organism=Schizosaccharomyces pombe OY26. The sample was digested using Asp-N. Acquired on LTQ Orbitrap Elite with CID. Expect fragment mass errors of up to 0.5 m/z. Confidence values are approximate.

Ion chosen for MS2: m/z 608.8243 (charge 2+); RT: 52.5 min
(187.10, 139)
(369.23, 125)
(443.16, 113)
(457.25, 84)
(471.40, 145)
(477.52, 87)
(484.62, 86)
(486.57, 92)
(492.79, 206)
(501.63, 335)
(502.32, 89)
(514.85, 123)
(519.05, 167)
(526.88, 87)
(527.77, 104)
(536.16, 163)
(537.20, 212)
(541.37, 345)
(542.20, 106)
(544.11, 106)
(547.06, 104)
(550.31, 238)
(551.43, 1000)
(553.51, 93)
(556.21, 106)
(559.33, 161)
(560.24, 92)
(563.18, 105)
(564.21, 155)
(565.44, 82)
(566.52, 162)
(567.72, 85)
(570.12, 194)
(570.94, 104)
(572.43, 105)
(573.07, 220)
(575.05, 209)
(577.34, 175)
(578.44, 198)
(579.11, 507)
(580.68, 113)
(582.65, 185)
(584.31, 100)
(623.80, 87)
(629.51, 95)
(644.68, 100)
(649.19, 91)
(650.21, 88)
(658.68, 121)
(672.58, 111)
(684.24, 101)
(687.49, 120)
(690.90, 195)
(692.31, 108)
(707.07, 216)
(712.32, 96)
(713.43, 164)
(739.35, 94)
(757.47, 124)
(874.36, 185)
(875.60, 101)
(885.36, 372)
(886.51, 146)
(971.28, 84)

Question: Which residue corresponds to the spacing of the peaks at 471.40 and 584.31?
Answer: The peaks are 112.91 apart, matching leucine or isoleucine (L/I) with residue mass 113.08.

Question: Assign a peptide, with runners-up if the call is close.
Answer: DVKKLEEEGAV [99%]

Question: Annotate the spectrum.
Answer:
874.36: y8
501.63: y9²⁺
551.43: y10²⁺
471.40: b4
584.31: b5
713.43: b6
187.10: a2